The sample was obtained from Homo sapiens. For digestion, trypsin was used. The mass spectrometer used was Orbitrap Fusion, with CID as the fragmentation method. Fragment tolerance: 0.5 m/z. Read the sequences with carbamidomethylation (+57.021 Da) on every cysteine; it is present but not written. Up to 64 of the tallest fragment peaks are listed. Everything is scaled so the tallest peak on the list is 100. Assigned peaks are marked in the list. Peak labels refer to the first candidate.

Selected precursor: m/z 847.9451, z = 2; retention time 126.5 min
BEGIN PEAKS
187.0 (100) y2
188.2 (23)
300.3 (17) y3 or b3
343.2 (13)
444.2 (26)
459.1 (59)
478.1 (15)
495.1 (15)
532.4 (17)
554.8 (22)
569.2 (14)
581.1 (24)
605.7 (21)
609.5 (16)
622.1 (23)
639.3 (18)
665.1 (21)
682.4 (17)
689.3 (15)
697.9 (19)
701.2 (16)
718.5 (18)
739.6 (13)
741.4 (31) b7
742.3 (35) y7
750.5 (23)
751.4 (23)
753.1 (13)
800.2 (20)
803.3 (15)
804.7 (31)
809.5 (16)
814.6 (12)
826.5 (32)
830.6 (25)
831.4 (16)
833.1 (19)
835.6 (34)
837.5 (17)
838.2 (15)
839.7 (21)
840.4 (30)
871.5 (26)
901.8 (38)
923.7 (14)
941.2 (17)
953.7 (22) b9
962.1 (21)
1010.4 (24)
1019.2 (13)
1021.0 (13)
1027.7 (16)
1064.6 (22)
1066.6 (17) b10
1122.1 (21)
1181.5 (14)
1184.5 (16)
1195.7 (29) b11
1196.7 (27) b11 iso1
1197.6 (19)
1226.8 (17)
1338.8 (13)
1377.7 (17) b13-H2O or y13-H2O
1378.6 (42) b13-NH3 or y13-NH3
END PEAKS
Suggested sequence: LEGELQAPDLELSLPA
Est. probability: 40%
Next best: nothing close
Measured neutral mass: 1693.876 Da